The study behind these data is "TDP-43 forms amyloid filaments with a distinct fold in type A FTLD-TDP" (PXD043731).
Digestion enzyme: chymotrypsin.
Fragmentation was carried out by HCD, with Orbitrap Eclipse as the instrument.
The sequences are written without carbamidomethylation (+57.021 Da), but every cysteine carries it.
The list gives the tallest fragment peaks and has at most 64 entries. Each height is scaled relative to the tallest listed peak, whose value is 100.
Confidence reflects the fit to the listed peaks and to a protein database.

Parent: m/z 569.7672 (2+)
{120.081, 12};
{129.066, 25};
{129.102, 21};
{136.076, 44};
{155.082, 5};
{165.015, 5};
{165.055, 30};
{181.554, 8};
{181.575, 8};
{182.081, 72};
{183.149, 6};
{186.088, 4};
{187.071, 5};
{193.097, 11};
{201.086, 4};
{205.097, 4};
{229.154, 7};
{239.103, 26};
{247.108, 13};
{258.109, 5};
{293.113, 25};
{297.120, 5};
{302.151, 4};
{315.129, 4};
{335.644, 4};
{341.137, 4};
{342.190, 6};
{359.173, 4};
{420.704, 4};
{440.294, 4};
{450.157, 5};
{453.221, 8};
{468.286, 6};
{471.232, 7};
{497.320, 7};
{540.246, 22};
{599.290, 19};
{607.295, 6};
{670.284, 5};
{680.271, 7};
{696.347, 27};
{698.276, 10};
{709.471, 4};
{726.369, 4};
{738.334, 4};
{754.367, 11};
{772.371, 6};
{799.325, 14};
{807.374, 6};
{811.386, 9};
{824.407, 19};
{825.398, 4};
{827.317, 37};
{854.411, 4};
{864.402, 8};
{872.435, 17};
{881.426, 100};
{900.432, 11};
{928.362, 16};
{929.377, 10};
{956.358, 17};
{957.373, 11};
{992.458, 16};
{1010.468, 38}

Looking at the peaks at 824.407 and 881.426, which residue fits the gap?
Gap of 57.019 observed, consistent with residue mass 57.021 for glycine (G).

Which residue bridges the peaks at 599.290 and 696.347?
The match is proline (P): gap 97.057, residue mass 97.053.

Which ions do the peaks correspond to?
182.08  y(1)+ +Y
239.10  y(2)+ +G
540.25  y(5)+ +PGF
824.41  y(7)+ +QR
881.43  y(8)+ +G
1010.47  y(9)+ +E
129.07  b(2)+ +GA
258.11  b(3)+ +E
315.13  b(4)+ +G
599.29  b(6)+ +QR
696.35  b(7)+ +P
900.43  b(9)+ +GF
807.37  y(7)-NH3+
864.40  y(8)-NH3+
992.46  y(9)-H2O+
297.12  b(4)-H2O+
872.44  a(9)+
155.08  internal-PG
186.09  internal-GQ
187.07  internal-EG
201.09  internal-AE
205.10  internal-GF
302.15  internal-PGF
342.19  internal-GQR
359.17  internal-PGFG
471.23  internal-EGQR
120.08  imm F
136.08  imm Y

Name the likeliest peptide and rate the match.
- GAEGQRPGFGY (confidence 0.99)

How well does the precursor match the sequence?
Theoretical m/z = 569.7674, thus error = -0.4 ppm.

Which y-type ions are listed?
y1, y2, y5, y7, y8 and y9.

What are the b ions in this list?
b2, b3, b4, b6, b7 and b9.